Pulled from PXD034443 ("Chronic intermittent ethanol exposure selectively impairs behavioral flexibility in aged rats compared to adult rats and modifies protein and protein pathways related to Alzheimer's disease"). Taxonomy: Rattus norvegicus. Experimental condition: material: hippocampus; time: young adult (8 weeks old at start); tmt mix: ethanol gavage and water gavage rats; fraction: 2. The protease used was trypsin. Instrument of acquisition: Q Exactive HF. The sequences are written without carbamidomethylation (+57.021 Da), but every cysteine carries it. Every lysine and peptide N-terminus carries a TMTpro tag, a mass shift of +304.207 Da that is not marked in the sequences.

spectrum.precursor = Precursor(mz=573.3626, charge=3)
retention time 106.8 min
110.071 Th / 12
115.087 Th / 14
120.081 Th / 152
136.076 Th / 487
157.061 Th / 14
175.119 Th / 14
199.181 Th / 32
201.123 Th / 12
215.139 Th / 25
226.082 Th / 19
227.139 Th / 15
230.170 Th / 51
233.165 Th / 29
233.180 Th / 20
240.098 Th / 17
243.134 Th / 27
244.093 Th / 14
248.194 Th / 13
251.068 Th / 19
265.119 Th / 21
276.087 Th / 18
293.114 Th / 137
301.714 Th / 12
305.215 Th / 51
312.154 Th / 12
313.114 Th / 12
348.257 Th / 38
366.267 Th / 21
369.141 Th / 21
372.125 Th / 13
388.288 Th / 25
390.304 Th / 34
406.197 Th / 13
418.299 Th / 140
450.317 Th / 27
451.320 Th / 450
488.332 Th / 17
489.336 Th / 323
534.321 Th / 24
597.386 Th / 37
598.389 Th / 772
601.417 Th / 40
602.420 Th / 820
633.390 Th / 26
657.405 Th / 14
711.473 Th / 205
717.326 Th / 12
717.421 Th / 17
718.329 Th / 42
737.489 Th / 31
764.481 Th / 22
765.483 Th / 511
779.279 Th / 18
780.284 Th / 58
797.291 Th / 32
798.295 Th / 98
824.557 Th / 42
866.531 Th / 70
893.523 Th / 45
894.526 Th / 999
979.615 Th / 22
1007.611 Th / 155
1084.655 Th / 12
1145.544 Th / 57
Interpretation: IAIYELLFK [near certain]
Chemical formula: C72[13C]14H138N12[15N]4O19
Calculated mass: 1717.0675 Da
Mass error: -0.9 ppm
Explained intensity: 84%
Backbone bonds with an ion: 8 of 8
Stretches of unproven order: none
Matched peaks:
451.320  y1+
598.389  y2+
711.473  y3+
824.557  y4+
418.299  b1+
489.336  b2+
602.420  b3+
765.483  b4+
894.526  b5+
1007.611  b6+
390.304  a1+
737.489  a4+
866.531  a5+
979.615  a6+
215.139  internal EL-CO
243.134  internal EL
265.119  internal YE-CO
293.114  internal YE
406.197  internal IYE
120.081  Imm-F
136.076  Imm-Y
305.215  tag ion